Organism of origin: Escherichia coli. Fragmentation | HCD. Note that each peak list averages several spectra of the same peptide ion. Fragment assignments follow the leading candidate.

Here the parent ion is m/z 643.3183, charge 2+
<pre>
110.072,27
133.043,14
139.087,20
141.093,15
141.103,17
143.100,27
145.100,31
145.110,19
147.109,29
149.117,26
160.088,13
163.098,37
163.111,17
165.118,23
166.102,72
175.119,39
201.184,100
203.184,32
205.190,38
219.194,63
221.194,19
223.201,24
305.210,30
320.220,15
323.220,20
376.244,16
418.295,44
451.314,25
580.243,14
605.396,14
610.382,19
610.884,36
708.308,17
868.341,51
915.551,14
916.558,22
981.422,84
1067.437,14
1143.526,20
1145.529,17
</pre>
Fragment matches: y1 +R at 175.119 | y5 at 580.243 | y6 +Q at 708.308 | y7 +C[Carbamidomethyl] at 868.341 | b1 +[iTRAQ8plex]-L at 418.295 | immonium C(cam) at 133.043 | intact tag at 305.210
First choice: [iTRAQ8plex]-LC[Carbamidomethyl]QSGC[Carbamidomethyl]TR [good, 90%]
PTMs: an iTRAQ 8-plex tag on the N-terminus, carbamidomethylation on C2 and carbamidomethylation on C6
Elemental formula: C43[13C]7H88N17[15N]O17S2
Calculated mass: 1284.6221 Da
Source protein: NAD-dependent dihydropyrimidine dehydrogenase subunit PreT (preT, P76440)
Position in protein: 82-89
Species: Escherichia coli
Stretches of unproven order: S4-T7